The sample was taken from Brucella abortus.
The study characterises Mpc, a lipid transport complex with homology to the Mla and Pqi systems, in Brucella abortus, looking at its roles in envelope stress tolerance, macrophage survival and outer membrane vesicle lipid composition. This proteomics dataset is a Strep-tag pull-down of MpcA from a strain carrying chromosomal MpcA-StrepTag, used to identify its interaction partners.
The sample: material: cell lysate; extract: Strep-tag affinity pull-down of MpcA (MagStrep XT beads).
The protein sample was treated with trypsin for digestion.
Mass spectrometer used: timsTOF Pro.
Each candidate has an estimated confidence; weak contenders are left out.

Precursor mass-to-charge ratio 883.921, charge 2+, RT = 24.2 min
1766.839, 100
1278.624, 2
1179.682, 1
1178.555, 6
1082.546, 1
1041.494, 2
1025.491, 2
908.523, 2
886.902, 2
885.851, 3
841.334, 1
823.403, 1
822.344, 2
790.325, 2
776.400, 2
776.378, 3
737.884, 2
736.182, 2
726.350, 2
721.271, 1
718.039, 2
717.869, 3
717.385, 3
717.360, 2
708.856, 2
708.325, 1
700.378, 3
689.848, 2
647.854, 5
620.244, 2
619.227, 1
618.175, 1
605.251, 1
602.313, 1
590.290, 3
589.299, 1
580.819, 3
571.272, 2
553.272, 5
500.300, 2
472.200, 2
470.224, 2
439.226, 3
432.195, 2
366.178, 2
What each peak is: {"y4+": 553.272, "y8+": 1041.494, "y9+ +H": 1178.555, "y11++ +TV": 689.848, "b7+": 726.350, "b8+ +P": 823.403, "b5-H2O+": 472.200, "b6-H2O+": 571.272, "b7-H2O+": 708.325, "p+": 1766.839}
Sequences that fit:
  TDATTVHPLYDTYNR (90%)
Elemental formula: C77H115N21O27
Intensity explained: 63%
Backbone bonds with an ion: 5 of 14
Source protein: Acetylornithine aminotransferase (argD, Q57F57)
Protein's organism: Brucella abortus
Neutral mass: 1765.827 Da